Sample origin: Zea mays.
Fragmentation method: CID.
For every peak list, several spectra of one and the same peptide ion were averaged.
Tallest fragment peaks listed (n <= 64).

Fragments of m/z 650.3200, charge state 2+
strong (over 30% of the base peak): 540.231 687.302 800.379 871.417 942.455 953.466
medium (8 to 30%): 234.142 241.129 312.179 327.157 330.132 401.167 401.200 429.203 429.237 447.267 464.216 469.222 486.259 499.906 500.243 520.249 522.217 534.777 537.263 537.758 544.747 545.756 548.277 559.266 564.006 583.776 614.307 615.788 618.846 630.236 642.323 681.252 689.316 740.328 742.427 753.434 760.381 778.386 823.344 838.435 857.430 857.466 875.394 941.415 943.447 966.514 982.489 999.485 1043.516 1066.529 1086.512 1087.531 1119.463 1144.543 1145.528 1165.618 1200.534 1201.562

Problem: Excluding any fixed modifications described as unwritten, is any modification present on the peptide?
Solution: No, none to report.

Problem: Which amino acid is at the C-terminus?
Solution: Arginine (R)

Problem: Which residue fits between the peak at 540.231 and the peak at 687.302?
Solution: They sit 147.071 apart, and that matches phenylalanine (F) (residue mass 147.068).

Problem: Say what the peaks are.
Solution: {"429.20": "b6", "500.24": "b7", "522.22": "y4-18", "540.23": "y4", "687.30": "y5", "760.38": "b9", "800.38": "y6", "871.42": "y7", "875.39": "b10", "942.46": "y8", "943.45": "y8 M+1", "999.49": "y9", "1086.51": "y10", "1087.53": "y10 M+1", "1200.53": "y12"}

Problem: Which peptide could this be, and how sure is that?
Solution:
1) VGGSGAALFDYSR [99%]

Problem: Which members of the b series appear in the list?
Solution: b6, b7, b9 and b10.

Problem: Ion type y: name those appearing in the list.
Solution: y4, y5, y6, y7, y8, y9, y10 and y12.